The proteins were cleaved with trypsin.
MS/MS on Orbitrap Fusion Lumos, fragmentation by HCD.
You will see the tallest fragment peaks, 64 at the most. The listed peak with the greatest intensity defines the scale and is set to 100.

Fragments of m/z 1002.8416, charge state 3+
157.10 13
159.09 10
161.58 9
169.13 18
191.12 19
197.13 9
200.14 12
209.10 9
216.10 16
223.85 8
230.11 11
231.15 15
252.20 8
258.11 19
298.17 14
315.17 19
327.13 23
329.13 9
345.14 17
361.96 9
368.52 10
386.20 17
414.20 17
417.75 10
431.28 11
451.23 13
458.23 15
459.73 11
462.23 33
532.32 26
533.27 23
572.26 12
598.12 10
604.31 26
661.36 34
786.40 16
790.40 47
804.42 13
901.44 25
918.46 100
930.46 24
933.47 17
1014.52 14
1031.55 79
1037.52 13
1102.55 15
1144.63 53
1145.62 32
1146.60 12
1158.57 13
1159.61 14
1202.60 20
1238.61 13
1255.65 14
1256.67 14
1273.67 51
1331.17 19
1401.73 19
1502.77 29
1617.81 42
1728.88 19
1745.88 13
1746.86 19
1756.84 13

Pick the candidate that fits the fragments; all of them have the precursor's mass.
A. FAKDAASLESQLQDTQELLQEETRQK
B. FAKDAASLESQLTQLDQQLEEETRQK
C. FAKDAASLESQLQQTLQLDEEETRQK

A = FAKDAASLESQLQDTQELLQEETRQK. Count of matched b and y ions: 20 for A, 12 for B and 13 for C.

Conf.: 0.99
Ions assigned: 191.12 a(2), 200.14 internal AK, 216.10 internal SQ, 230.11 internal TQ, 258.11 internal QE, 315.17 internal AKD, 327.13 internal ESQ-H2O, 345.14 internal ESQ, 386.20 internal AKDA, 431.28 y(3), 458.23 b(9)-H2O 2+, 459.73 y(7) 2+, 462.23 b(4), 532.32 y(4), 533.27 b(5), 604.31 b(6), 661.36 y(5), 786.40 b(8)-H2O, 790.40 y(6), 804.42 b(8), 901.44 y(7)-NH3, 918.46 y(7), 933.47 b(9), 1014.52 y(8)-NH3, 1031.55 y(8), 1037.52 y(17) 2+, 1144.63 y(9), 1158.57 y(19) 2+, 1255.65 y(10)-H2O, 1256.67 y(10)-NH3, 1273.67 y(10), 1401.73 y(11), 1502.77 y(12), 1617.81 y(13), 1745.88 y(14)